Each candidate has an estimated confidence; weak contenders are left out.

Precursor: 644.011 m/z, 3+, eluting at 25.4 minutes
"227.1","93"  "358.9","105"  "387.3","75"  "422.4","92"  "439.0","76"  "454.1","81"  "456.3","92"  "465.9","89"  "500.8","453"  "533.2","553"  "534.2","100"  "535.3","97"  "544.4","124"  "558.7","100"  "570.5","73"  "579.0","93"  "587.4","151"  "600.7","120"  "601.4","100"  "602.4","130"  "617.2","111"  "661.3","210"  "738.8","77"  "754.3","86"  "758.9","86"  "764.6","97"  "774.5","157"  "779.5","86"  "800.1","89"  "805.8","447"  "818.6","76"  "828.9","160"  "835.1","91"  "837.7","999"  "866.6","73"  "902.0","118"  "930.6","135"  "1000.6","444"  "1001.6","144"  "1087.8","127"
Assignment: KKPTM[+15.9949]QLSPEIKPC[+57.0215]EK
Estimated confidence: 99%
Mods: oxidation on M5 and carbamidomethylation on C14
Molecular formula: C83H144N22O26S2
Theoretical neutral mass: 1929.0064 Da
Intensity explained: 60%
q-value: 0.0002
Measured neutral mass: 1929.011 Da
Residues the ladder does not order: P3-M5, Q6-L7, P9-E10, P13-K16
Peaks accounted for: 422.4 (b7++), 465.9 (b8++), 500.8 (y8++), 533.2 (y4), 534.2 (y4 13C), 544.4 (y9++), 558.7 (y14+++), 579.0 (b10++), 602.4 (b5), 661.3 (y5), 774.5 (y6), 837.7 (y14++), 930.6 (b8), 1000.6 (y8), 1001.6 (y8 13C), 1087.8 (y9)

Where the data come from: Sample organism: Sus scrofa domesticus. Recorded for this sample: strain: Pietrain; material: epididymal spermatozoa; health: mature fertile; fraction: gel band 19; extract: SDS extraction, SDS-PAGE in-gel tryptic digest. Proteolytic enzyme: trypsin. Instrument = LTQ Orbitrap Velos; fragmentation = CID. Low-resolution MS/MS; allow 0.5 m/z on fragment masses.